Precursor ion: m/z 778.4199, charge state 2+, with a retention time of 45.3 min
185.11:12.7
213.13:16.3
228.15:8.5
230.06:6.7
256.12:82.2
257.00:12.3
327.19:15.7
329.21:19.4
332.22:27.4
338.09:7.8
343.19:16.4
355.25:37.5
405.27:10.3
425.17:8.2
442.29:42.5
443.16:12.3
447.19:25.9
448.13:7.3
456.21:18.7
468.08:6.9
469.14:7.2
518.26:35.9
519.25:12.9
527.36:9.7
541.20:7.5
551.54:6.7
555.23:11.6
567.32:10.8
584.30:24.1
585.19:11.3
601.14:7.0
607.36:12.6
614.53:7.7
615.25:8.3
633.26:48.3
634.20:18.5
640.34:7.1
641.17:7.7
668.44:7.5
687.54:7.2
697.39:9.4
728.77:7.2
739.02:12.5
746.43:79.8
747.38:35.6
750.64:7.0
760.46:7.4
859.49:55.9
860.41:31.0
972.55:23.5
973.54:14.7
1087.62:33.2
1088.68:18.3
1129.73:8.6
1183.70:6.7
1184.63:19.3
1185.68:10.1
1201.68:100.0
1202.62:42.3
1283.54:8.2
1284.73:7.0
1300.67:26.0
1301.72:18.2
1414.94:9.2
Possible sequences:
1. (carb)-VLVNDLILDADGQK (confidence 80%)
Observed mass: 1554.825 Da
Ions assigned:
185.11:12.7 "?"
213.13:16.3 "?"
228.15:8.5 "a(2)"
230.06:6.7 "?"
256.12:82.2 "b(2)"
257.00:12.3 "?"
327.19:15.7 "a(3)"
329.21:19.4 "?"
332.22:27.4 "y(3)"
338.09:7.8 "?"
343.19:16.4 "?"
355.25:37.5 "b(3)"
405.27:10.3 "?"
425.17:8.2 "?"
442.29:42.5 "?"
443.16:12.3 "?"
447.19:25.9 "y(4)"
448.13:7.3 "y(4)+i"
456.21:18.7 "?"
468.08:6.9 "?"
469.14:7.2 "b(4)"
518.26:35.9 "y(5)"
519.25:12.9 "y(5)+i"
527.36:9.7 "?"
541.20:7.5 "?"
551.54:6.7 "?"
555.23:11.6 "?"
567.32:10.8 "b(5)-17"
584.30:24.1 "b(5)"
585.19:11.3 "b(5)+i"
601.14:7.0 "?"
607.36:12.6 "?"
614.53:7.7 "?"
615.25:8.3 "y(6)-18"
633.26:48.3 "y(6)"
634.20:18.5 "y(6)+i"
640.34:7.1 "?"
641.17:7.7 "?"
668.44:7.5 "?"
687.54:7.2 "?"
697.39:9.4 "b(6)"
728.77:7.2 "?"
739.02:12.5 "?"
746.43:79.8 "y(7)"
747.38:35.6 "y(7)+i"
750.64:7.0 "?"
760.46:7.4 "?"
859.49:55.9 "y(8)"
860.41:31.0 "y(8)+i"
972.55:23.5 "y(9)"
973.54:14.7 "y(9)+i"
1087.62:33.2 "y(10)"
1088.68:18.3 "y(10)+i"
1129.73:8.6 "?"
1183.70:6.7 "y(11)-18"
1184.63:19.3 "y(11)-17"
1185.68:10.1 "y(11)-17+i"
1201.68:100.0 "y(11)"
1202.62:42.3 "y(11)+i"
1283.54:8.2 "?"
1284.73:7.0 "?"
1300.67:26.0 "y(12)"
1301.72:18.2 "y(12)+i"
1414.94:9.2 "?"

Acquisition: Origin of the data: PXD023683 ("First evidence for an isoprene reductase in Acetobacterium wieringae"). The peptides come from proteins digested with trypsin. The fragmentation method was HCD, and the measurements were made on Orbitrap Fusion Lumos. Fragment tolerance: 0.5 m/z.